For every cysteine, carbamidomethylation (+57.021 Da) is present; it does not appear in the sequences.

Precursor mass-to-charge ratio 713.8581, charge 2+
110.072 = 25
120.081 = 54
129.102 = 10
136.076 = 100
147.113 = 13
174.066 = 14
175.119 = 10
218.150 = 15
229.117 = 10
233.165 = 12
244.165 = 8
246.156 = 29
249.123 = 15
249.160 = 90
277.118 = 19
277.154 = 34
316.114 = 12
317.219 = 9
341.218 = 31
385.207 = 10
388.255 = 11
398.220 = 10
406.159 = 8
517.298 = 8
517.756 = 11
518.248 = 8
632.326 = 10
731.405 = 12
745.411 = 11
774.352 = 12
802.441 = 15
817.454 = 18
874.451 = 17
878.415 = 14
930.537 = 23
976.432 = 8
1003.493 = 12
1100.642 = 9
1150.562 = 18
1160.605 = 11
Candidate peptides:
#1 YLFEELDEAVAK, probability 99%
Mods: none | Molecular formula: C66H99N13O22 | Calculated mass: 1425.7028 Da | Matched intensity: 62% | Backbone bonds with an ion: 10 of 11 | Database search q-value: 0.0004 | Order not fixed by the main ion series: Y1-L2
Matched peaks: 120.081 [immonium F]; 129.102 [y1-H2O+]; 136.076 [immonium Y]; 147.113 [y1+]; 218.150 [y2+]; 229.117 [internal LD]; 249.123 [internal FE-CO]; 249.160 [a2+]; 277.118 [internal FE]; 277.154 [b2+]; 316.114 [internal DEA]; 317.219 [y3+]; 388.255 [y4+]; 406.159 [internal FEE]; 517.298 [y5+]; 632.326 [y6+]; 745.411 [y7+]; 874.451 [y8+]; 1003.493 [y9+]; 1150.562 [y10+]

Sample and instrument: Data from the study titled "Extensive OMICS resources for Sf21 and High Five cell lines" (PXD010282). The study covers Spodoptera frugiperda and Trichoplusia ni. Sample conditions: strain: Sf21; material: cells; extract: tryptic peptides, high pH reversed-phase prefractionated; method: MaxQuant Andromeda peak list, HCD FTMS. Digestion: trypsin. Processing: isotope clusters collapsed and converted to charge 1; other peaks left as measured.